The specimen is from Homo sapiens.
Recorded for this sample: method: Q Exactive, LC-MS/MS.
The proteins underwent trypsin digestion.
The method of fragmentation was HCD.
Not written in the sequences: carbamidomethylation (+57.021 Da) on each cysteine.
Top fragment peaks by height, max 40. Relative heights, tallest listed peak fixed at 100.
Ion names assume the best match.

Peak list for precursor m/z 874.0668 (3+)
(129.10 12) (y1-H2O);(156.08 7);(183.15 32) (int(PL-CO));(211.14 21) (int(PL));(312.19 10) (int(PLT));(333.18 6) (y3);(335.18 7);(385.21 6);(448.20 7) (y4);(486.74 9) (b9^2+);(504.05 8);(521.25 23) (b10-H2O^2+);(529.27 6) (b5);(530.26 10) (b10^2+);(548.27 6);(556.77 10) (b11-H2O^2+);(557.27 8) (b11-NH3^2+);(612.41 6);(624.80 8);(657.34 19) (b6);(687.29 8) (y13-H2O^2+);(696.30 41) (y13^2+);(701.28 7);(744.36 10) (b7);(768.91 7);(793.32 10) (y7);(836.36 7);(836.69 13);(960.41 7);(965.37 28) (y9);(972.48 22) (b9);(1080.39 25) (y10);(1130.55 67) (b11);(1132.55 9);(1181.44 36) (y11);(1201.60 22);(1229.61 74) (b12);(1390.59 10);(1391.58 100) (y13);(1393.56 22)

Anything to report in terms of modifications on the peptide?
Yes. The peptide carries the following: deamidation on N16.

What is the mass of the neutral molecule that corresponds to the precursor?
In daltons, 2619.179, from (m/z − 1.00728) × 3.

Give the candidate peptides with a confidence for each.
ARTEAQSLDSAVPLTN[+0.9840]GDTEDDADK
Probability: 99%